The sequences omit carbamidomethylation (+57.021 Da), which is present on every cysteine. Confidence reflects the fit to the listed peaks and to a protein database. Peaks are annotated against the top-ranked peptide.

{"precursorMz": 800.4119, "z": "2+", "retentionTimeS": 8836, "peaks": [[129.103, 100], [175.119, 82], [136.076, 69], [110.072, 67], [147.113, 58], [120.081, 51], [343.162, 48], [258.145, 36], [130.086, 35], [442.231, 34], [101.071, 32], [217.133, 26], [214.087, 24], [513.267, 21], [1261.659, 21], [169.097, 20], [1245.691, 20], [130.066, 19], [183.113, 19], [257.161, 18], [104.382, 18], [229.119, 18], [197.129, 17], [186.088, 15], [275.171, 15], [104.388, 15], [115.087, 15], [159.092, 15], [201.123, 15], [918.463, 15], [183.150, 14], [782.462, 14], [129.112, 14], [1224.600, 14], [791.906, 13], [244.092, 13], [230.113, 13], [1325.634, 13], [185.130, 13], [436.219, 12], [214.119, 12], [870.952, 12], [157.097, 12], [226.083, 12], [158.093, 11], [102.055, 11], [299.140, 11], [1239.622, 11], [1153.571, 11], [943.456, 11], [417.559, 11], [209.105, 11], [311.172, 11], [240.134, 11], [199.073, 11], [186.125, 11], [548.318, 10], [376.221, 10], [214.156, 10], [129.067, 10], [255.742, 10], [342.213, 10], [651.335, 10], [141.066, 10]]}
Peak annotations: 147.113 y1; 275.171 y2; 376.221 y3; 918.463 y8; 1261.659 y11; 226.083 b2; 436.219 b4; 1153.571 b10; 1224.600 b11; 1325.634 b12; 129.103 y1-H2O; 130.086 y1-NH3; 257.161 y2-H2O; 258.145 y2-NH3; 311.172 a3; 791.906 parent-NH3++; 101.071 immonium Q; 102.055 immonium E; 120.081 immonium F
Call: [-17.0265]-QNLPFVARDEATQK (0.99)
Mass error: +2.5 ppm
Bond coverage: 8 of 13
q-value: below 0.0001
Protein: Transketolase (tkt, A0ABR4R9H4)
Residues: 549-562
Neutral mass: 1598.809 Da
Order taken from the database: Q1-N2, F5-V6, A7-E10

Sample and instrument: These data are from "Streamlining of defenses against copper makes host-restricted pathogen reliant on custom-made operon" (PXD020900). This sample is of Bordetella bronchiseptica origin. Conditions of this sample: material: cells; medium: Stainer-Scholte medium. The digest was prepared with trypsin. MS instrument: Q Exactive.